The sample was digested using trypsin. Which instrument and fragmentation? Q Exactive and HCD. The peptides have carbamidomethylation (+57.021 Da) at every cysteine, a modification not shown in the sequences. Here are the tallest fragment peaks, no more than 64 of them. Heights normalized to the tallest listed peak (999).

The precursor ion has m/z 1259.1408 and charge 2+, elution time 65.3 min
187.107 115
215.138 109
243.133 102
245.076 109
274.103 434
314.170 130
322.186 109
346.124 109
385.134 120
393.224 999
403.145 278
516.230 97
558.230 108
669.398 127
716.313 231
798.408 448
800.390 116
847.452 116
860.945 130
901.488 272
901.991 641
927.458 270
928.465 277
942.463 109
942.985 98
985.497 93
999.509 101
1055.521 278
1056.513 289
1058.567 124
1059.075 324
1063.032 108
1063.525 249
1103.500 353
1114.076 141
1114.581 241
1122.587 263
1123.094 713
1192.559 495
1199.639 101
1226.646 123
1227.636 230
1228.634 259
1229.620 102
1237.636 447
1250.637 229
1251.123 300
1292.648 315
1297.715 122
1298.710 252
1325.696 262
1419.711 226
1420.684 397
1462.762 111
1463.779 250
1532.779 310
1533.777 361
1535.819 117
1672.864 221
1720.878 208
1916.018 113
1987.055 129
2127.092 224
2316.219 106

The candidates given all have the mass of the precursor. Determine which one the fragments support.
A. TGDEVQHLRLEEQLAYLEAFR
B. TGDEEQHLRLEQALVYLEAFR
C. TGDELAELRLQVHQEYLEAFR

Chosen: C (TGDELAELRLQVHQEYLEAFR). Matched b and y fragment ions: 7 for A, 7 for B and 19 for C.

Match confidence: very strong
Annotation: 274.10 b3, 314.17 int ELA, 322.19 y2, 385.13 b4-H2O, 393.22 y3, 403.15 b4, 516.23 b5, 558.23 int HQEY, 716.31 b7, 798.41 y6, 901.49 y14 2+, 927.46 y7, 928.47 y7 isotope, 985.50 b9, 1055.52 y8, 1063.03 b18 2+, 1063.53 b18 2+ isotope, 1114.08 y18-NH3 2+, 1114.58 y18-NH3 2+ isotope, 1122.59 y18 2+, 1192.56 y9, 1226.65 b11, 1250.64 parent-NH3 2+, 1297.72 a12, 1325.70 b12, 1419.71 y11, 1462.76 b13, 1532.78 y12, 1533.78 y12 isotope